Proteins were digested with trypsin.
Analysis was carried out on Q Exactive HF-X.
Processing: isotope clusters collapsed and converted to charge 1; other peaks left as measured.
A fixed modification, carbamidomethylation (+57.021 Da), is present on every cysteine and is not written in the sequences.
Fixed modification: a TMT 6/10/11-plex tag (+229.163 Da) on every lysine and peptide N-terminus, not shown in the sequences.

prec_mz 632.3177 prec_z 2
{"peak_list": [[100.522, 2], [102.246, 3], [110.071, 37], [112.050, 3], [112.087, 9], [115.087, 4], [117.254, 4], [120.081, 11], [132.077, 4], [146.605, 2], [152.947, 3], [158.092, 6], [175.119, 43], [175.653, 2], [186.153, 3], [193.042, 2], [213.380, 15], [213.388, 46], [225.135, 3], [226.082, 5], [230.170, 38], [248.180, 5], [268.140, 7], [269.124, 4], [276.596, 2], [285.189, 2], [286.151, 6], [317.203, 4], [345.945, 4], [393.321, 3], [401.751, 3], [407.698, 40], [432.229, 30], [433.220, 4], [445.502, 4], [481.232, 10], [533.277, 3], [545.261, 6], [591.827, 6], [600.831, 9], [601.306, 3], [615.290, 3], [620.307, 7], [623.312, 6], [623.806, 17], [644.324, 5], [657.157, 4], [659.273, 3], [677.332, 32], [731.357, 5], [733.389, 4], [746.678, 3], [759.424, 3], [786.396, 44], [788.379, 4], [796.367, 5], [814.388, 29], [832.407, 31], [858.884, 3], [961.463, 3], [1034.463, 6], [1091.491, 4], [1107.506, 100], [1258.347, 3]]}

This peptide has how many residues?
9 residues long.

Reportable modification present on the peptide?
Nope.

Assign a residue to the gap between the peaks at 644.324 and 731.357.
The separation is 87.033, consistent with serine (S) at residue mass 87.032.

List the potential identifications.
SDTSGHFQR
ID confidence: 99%
Other possibilities: none

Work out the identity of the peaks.
immonium H: 110.071
immonium R-NH3: 112.087
immonium F: 120.081
y1-NH3+: 158.092
y1+: 175.119
tag ion: 230.170
y2-NH3+: 286.151
b1+: 317.203
b6++: 407.698
b2+: 432.229
y3-NH3+: 433.220
b7++: 481.232
b3+: 533.277
b8++: 545.261
b4+: 620.307
parent-H2O++: 623.312
parent-NH3++: 623.806
y5+: 644.324
b5+: 677.332
y6+: 731.357
a6+: 786.396
b6+: 814.388
y7+: 832.407
b7+: 961.463

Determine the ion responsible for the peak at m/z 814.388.
m/z 814.388 represents b6+, namely the first 6 residues (SDTSGH), charge 1+.